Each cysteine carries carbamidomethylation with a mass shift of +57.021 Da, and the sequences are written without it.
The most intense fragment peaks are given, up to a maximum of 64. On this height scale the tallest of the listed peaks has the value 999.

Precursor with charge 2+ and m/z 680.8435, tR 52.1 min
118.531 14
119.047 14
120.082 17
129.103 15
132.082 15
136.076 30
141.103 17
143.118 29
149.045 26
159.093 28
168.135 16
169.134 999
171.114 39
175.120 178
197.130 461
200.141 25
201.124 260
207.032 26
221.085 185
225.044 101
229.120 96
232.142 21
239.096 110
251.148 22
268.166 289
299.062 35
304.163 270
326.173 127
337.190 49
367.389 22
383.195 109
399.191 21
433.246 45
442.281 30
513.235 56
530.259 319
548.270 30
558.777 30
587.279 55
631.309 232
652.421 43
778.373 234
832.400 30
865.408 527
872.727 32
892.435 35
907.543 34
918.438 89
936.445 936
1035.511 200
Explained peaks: 175.120 y1 | 304.163 y2 | 530.259 y4 | 631.309 y5 | 778.373 y6 | 865.408 y7 | 936.445 y8 | 1035.511 y9 | 229.120 b2 | 326.173 b3 | 513.235 y4-NH3 | 918.438 y8-H2O | 201.124 a2 | 143.118 int(VA-CO) | 169.134 int(PV-CO) | 171.114 int(VA) | 197.130 int(PV) | 268.166 int(PVA) | 120.082 imm F
Candidate: DLPVASFTPEER
Assignment confidence: 0.99
PTMs: none
Theoretical neutral mass: 1359.6670 Da
Explained intensity: 81%
Bonds covered: 9 of 11
Protein match: EPM2A-interacting protein 1 (EPM2AIP1, Q7L775)
Species: Homo sapiens
Observed mass: 1359.672 Da

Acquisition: The biological source of the sample is Homo sapiens. Fragmentation method: HCD.